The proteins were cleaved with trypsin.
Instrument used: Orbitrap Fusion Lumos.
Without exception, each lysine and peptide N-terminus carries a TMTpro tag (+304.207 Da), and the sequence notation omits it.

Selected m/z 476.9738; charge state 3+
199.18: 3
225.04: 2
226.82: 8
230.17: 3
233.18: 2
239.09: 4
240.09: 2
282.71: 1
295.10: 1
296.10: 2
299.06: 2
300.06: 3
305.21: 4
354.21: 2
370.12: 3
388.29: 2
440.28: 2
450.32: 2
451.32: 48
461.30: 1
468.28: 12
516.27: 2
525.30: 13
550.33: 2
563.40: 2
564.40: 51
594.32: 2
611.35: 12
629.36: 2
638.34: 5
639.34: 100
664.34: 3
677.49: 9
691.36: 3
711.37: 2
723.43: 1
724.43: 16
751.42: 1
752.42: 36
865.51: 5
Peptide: YGNILLK, 99%
Modified residues: only the fixed ones | Formula: C55[13C]14H115N11[15N]4O16 | Precursor error: -0.1 ppm | Explained intensity: 83% | Bonds covered: 6 of 6 | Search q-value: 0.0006 | Measured neutral mass: 1427.900 Da | Order not shown by the fragments: none
Marked peaks: 639.34 b(3), 564.40 y(2), 451.32 y(1), 752.42 b(4), 724.43 a(4), 525.30 b(2), 611.35 a(3), 468.28 b(1), 677.49 y(3), 865.51 b(5), 305.21 intact tag, 440.28 a(1), 282.71 y(2)++